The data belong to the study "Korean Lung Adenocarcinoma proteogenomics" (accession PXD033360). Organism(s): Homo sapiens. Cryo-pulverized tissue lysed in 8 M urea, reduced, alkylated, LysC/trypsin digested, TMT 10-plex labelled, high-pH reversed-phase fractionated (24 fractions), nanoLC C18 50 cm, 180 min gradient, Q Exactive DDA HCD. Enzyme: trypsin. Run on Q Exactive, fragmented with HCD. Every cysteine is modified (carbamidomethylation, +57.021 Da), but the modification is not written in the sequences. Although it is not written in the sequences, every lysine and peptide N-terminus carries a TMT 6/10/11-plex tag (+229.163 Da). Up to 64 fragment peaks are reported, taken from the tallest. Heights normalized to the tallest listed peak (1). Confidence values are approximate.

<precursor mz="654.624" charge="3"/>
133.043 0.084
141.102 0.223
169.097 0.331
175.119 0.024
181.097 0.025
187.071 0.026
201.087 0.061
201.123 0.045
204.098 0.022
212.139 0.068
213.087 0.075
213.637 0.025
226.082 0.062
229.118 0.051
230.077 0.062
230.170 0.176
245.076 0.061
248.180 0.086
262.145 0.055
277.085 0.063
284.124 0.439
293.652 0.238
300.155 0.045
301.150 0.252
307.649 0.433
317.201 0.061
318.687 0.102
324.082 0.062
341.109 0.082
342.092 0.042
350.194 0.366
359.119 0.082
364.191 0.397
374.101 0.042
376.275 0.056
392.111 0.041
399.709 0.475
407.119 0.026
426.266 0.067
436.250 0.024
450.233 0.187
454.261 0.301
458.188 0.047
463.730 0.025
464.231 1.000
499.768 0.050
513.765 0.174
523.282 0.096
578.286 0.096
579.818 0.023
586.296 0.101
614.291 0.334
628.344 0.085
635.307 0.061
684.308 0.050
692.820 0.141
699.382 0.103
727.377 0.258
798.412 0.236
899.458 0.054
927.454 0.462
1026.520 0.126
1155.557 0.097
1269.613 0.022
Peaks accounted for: 133.043: immonium C(cam), 141.102: internal-PA-CO, 169.097: internal-PA, 187.071: y2-H2O, 201.087: internal-AE, 201.123: internal-EV-CO, 229.118: internal-EV, 230.077: internal-ND, 230.170: intact tag, 245.076: internal-DE, 277.085: internal-EM[Oxidation], 284.124: y3-H2O, 300.155: internal-AEV, 307.649: b3++, 317.201: b1, 341.109: internal-END-H2O, 359.119: internal-END, 364.191: b4++, 374.101: internal-DEM[Oxidation]-H2O, 392.111: internal-DEM[Oxidation], 399.709: b5++, 426.266: a2, 436.250: b2-H2O, 454.261: b2, 458.188: internal-VEND, 464.231: b6++, 513.765: b7++, 578.286: b8++, 586.296: a3, 614.291: b3, 635.307: b9++, 684.308: b10-NH3++, 692.820: b10++, 699.382: a4, 727.377: b4, 798.412: b5, 899.458: a6, 927.454: b6, 1026.520: b7, 1155.557: b8, 1269.613: b9
Best hit: SHCIAEVENDEM[Oxidation]PAD
Reliability: probable, 85%
Also possible: SHCIAEVENDEMP[Oxidation]AD, unlikely, 5%
Mods: oxidation on M12 | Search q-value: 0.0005 | Protein: Albumin (ALB, P02768) | Residues: 311-325 | Specificity: one end was not made by the enzyme | Order not fixed by the main ion series: E11-D15